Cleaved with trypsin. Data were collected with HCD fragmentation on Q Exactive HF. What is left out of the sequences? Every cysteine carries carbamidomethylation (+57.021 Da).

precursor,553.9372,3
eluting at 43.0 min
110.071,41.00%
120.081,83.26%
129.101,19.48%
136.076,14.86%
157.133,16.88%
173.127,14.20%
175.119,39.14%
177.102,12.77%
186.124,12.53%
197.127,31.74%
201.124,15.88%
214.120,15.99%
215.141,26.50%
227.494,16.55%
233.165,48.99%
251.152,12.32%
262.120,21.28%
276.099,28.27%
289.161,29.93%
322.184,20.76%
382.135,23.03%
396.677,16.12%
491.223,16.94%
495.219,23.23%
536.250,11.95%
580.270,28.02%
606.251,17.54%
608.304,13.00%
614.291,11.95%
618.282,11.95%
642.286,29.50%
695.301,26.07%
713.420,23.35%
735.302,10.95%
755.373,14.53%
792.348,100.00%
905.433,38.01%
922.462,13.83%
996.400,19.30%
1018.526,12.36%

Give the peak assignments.
H immonium: 110.071
F immonium: 120.081
y1: 175.119
a2: 233.165
y2: 322.184
internal-EDH: 382.135
y6++: 396.677
internal-IEDH: 495.219
y4: 580.270
a5: 614.291
b5: 642.286
y5: 695.301
b6: 755.373
y6: 792.348
y7: 905.433
y8: 1018.526

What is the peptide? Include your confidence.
{"FIEDHLLPDEEFR": "near certain"}

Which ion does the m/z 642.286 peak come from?
That's b5 at m/z 642.286, in other words the first 5 residues (FIEDH), charge 1+.

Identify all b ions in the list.
b5 and b6.

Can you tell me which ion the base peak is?
m/z: 792.348 | Ion: y6 | Description: the last 6 residues (PDEEFR), charge 1+

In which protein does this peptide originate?
2'-5' oligoadenylate synthase (OAS1Y, F1MV66), residues 14 to 26; number of other genes with the same peptide: 1.